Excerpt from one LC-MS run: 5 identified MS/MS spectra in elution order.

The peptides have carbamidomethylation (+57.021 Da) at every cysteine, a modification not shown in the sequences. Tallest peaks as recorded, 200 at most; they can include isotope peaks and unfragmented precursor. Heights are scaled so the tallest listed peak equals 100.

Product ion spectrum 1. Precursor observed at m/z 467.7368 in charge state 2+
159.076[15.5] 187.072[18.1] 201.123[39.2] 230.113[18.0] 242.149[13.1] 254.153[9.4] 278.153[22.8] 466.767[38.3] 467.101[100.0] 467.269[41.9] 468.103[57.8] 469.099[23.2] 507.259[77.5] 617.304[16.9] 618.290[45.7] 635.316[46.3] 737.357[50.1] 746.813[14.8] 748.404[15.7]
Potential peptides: {"ADLQTQMK": "secure"}
Mods: none
Chemical formula: C38H67N11O14S
Share of listed intensity explained: 44%
Order taken from the database: A1-D2, T5-Q6, M7-K8
What each peak is: 159.076 [a2], 187.072 [b2], 230.113 [internal QT], 242.149 [internal LQ], 278.153 [y2], 507.259 [y4], 617.304 [y5-18], 618.290 [y5-17], 635.316 [y5], 748.404 [y6]

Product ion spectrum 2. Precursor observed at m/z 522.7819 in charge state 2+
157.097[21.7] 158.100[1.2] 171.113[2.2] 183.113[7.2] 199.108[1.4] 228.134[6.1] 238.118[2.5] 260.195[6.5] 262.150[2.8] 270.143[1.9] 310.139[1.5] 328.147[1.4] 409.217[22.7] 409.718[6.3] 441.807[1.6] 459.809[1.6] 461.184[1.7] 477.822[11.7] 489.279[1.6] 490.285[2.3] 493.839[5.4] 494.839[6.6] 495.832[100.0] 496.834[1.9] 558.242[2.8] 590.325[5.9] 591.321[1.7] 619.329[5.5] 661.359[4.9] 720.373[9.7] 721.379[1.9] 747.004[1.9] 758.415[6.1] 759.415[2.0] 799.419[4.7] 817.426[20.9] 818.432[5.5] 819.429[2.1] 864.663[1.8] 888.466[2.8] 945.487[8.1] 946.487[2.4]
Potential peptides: {"VGAPTETELK": "secure"}
Mods: none
Chemical formula: C45H77N11O17
Share of listed intensity explained: 45%
Order taken from the database: T7-E8, L9-K10
What each peak is: 157.097 [b2], 158.100 [b2 isotope], 228.134 [b3], 260.195 [y2], 270.143 [internal APT], 310.139 [internal PTE-18], 328.147 [internal PTE], 409.217 [y7^2+], 409.718 [y7^2+ isotope], 461.184 [internal TETE], 490.285 [y4], 558.242 [internal PTETE], 619.329 [y5], 720.373 [y6], 721.379 [y6 isotope], 799.419 [y7-18], 817.426 [y7], 818.432 [y7 isotope], 819.429 [y7 2nd isotope], 888.466 [y8], 945.487 [y9], 946.487 [y9 isotope]

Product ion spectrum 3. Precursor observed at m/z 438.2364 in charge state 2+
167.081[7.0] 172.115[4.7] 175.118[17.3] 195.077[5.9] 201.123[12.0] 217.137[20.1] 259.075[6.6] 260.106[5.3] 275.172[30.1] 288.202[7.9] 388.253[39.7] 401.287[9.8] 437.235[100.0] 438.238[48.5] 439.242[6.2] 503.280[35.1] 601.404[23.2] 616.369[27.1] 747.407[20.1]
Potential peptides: {"GAMIDIGAK": "secure"}
Mods: none
Chemical formula: C37H66N10O12S
Share of listed intensity explained: 51%
Order taken from the database: G1-A2, G7-K9
What each peak is: 201.123 [y2-17], 260.106 [b3], 275.172 [y3], 388.253 [y4], 438.238 [parent^2+], 503.280 [y5], 616.369 [y6], 747.407 [y7]

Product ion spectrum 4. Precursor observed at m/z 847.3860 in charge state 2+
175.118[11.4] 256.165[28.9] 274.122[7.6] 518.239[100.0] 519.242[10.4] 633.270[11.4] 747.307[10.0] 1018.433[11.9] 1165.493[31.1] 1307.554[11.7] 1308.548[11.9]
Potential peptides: {"AALMAAFNAAEDPMDR": "probable"}
Mods: none
Chemical formula: C71H112N20O24S2
Share of listed intensity explained: 96%
Order taken from the database: A1-L3, N8-E11, P13-D15
What each peak is: 175.118 [y1], 256.165 [b3], 274.122 [internal MAA], 518.239 [y4], 519.242 [y4 isotope], 633.270 [y5], 1018.433 [y9], 1165.493 [y10], 1307.554 [y12], 1308.548 [y12 isotope]

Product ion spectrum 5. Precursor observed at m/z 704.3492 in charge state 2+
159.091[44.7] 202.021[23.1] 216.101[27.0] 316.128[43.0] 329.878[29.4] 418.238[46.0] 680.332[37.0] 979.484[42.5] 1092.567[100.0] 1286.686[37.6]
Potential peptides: {"WEIDALFDTAAR": "probable"}
Mods: none
Chemical formula: C64H94N16O20
Share of listed intensity explained: 73%
Order taken from the database: W1-E2, D4-L6, F7-D8, T9-R12
What each peak is: 159.091 [Imm-W], 316.128 [b2], 418.238 [y4], 680.332 [y6], 979.484 [y9], 1092.567 [y10]

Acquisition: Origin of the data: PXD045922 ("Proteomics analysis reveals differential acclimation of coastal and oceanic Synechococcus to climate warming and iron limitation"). Experimental condition: organism: Synechococcus sp; material: cells; medium: Aquil synthetic seawater. The protein sample was treated with trypsin for digestion. Instrument for these spectra: Q Exactive.